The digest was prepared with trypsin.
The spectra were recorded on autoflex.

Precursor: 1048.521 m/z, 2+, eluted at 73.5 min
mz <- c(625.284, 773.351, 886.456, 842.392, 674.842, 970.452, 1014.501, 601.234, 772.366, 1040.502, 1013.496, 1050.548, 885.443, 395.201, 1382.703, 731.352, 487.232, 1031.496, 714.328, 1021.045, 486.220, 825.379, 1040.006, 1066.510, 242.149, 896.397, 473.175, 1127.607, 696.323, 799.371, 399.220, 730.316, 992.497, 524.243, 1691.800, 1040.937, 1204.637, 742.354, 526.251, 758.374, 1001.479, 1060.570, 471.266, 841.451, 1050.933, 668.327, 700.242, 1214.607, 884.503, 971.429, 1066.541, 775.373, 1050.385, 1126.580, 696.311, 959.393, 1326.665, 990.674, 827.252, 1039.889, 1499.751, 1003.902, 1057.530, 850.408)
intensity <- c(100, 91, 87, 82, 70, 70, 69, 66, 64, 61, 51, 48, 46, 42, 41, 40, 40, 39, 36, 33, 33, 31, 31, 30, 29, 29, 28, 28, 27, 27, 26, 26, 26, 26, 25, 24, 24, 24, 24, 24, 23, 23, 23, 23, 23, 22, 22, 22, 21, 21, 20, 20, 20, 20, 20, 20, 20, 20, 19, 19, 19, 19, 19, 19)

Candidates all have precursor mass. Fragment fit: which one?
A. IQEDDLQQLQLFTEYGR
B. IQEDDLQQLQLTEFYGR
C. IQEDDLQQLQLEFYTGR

Candidate A, IQEDDLQQLQLFTEYGR.

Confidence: very strong, 99%
Peak assignments: y3 = 395.201 | y4 = 524.243 | y5 = 625.284 | y6 = 772.366 | y7 = 885.443 | y8 = 1013.496 | y9 = 1126.580 | y11 = 1382.703 | b2 = 242.149 | b4 = 486.220 | b6 = 714.328 | b7 = 842.392 | b8 = 970.452 | b6-H2O = 696.323 | b9-NH3 = 1066.510 | precursor-NH3++ = 1040.006 | precursor-NH3++ 13C = 1040.502